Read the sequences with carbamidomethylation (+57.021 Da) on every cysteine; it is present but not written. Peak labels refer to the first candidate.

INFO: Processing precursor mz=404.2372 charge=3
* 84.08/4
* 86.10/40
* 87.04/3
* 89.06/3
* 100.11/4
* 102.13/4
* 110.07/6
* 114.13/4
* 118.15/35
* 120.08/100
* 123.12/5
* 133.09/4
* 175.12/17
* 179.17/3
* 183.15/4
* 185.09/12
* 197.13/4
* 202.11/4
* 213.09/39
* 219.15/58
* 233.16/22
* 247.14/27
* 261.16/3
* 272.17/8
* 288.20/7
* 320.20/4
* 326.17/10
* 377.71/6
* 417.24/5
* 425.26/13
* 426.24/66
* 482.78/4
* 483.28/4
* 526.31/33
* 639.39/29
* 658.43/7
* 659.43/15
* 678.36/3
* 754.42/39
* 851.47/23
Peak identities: 175.12 y1, 288.20 y2, 425.26 y3, 526.31 y4, 639.39 y5, 320.20 y5++, 754.42 y6, 377.71 y6++, 851.47 y7, 426.24 y7++, 482.78 y8++, 247.14 b2, 417.24 y7-H2O++, 219.15 a2, 185.09 internal-PD-CO, 213.09 internal-PD, 233.16 internal-FL-CO, 261.16 internal-FL, 326.17 internal-LPD, 86.10 Imm-L/I, 110.07 Imm-H, 120.08 Imm-F, 483.28 y8++ 13C
What it could be:
- VFLPDITHLR - 99%
Theoretical neutral mass: 1209.6870 Da
Intensity explained: 83%
Backbone bonds with an ion: 8 of 9
From protein: Krueppel-like factor 5 (KLF5, Q13887)
Organism: Homo sapiens
Neutral mass: 1209.690 Da

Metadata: Source organism: Homo sapiens. Ion dissociation was performed by HCD.